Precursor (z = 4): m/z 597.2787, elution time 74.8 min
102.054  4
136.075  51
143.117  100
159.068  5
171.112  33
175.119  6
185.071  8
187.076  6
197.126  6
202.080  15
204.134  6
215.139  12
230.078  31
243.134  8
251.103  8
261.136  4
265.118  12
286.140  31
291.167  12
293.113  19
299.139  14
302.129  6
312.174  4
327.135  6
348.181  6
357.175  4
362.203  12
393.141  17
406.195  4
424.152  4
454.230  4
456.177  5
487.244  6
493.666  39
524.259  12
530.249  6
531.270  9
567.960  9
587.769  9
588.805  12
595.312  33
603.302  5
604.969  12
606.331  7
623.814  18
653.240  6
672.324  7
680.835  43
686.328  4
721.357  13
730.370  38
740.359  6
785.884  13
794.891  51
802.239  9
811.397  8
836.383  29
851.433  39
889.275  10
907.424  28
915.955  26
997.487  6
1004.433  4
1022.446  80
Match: NDYYEIEVNGQHLAHYQHR, probability 99%
Modifications: none
Chemical formula: C105H148N32O33
Theoretical neutral mass: 2385.0887 Da
Mass error: -1.2 ppm
Cleavages seen: 13 of 18
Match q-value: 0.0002
Species: Heligmosomoides polygyrus
Peptide ends: one end was not made by the enzyme
Fragment matches:
| m/z | ion |
|---|---|
| 175.12 | y1 |
| 603.30 | y4 |
| 740.36 | y5 |
| 811.40 | y6 |
| 531.27 | y8^2 |
| 623.81 | y10^2 |
| 680.84 | y11^2 |
| 454.23 | y11^3 |
| 730.37 | y12^2 |
| 487.24 | y12^3 |
| 794.89 | y13^2 |
| 851.43 | y14^2 |
| 567.96 | y14^3 |
| 915.96 | y15^2 |
| 997.49 | y16^2 |
| 230.08 | b2 |
| 393.14 | b3 |
| 672.32 | y11-NH3^2 |
| 785.88 | y13-H2O^2 |
| 202.08 | a2 |
| 215.14 | internal EI-CO |
| 243.13 | internal EI |
| 265.12 | internal YE-CO |
| 293.11 | internal YE |
| 299.14 | internal YY-CO |
| 327.14 | internal YY |
| 406.20 | internal YEI |
| 456.18 | internal YYE |
| 102.05 | immonium E |
| 136.08 | immonium Y |

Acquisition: Species sampled: Heligmosomoides polygyrus bakeri. The sample: material: excretory-secretory products; time: L4 stage (6 days post infection). Enzyme: trypsin. The experiment used LTQ Orbitrap Elite as its mass spectrometer.